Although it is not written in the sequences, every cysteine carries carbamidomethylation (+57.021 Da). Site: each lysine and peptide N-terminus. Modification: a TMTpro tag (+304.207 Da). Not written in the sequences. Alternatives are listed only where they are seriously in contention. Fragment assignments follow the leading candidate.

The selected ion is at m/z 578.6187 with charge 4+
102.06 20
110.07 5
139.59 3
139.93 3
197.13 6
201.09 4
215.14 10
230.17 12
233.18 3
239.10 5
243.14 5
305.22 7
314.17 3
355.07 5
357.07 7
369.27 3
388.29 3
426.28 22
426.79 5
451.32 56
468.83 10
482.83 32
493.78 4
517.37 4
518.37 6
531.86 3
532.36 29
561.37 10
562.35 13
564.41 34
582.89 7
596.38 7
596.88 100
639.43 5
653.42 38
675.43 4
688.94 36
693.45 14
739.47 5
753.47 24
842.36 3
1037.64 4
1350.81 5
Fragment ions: 451.32 -> y1, 564.41 -> y2, 693.45 -> y3, 369.27 -> b1^2+, 426.28 -> b2^2+, 482.83 -> b3^2+, 532.36 -> b4^2+, 596.88 -> b5^2+, 653.42 -> b6^2+, 688.94 -> b7^2+, 753.47 -> b8^2+, 675.43 -> y3-H2O, 201.09 -> AE internal, 215.14 -> EL-CO internal, 243.14 -> EL internal, 314.17 -> ELA internal, 102.06 -> E immonium, 305.22 -> intact tag
Putative IDs:
* KNLVELAELELK, high
Species: Mus musculus; Neutral mass: 2310.446 Da; Order not shown by the fragments: none

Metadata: In terms of species, the sample is from Mus musculus. Conditions of this sample: material: medial prefrontal cortex. enzyme=trypsin. Acquisition instrument: Orbitrap Fusion Lumos.